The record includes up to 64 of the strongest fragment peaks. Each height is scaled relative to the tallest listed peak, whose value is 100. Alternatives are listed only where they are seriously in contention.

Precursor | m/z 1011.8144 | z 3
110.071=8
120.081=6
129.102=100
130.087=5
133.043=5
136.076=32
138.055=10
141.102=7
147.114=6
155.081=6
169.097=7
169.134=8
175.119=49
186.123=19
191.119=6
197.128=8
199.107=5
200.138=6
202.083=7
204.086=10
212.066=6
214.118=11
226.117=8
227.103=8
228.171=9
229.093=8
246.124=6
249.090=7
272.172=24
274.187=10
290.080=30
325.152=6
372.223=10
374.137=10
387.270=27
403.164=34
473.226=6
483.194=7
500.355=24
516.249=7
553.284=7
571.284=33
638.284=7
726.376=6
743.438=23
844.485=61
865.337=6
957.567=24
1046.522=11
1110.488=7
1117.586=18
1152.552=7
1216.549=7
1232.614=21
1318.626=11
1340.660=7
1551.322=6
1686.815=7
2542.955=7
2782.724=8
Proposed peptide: VKNNDPEM(ox)TEVNVNNSDC(cam)ITNEILVR
Assignment confidence: very likely
Close rivals: none
Modifications: oxidation on M8 and carbamidomethylation on C18
Formula: C123H205N37O48S2
Monoisotopic mass: 3032.4179 Da
Precursor error: +1.1 ppm
Matched intensity: 38%
Bonds covered: 11 of 25
Species: Homo sapiens
Peak annotations:
133.043: imm(C(cam))
175.119: y1
228.171: b2
274.187: y2
372.223: y6^2+
374.137: PEM(ox) internal
387.270: y3
500.355: y4
571.284: b5
743.438: y6
844.485: y7
957.567: y8
1117.586: y9
1232.614: y10

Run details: The sample comes from Homo sapiens. The sample: material: fibroblast cells; treatment: interleukin 1-beta; extract: nuclear protein fraction; method: data-dependent LC-MS/MS, Q Exactive, label-free. Digestion: trypsin. How were the ions fragmented? By HCD.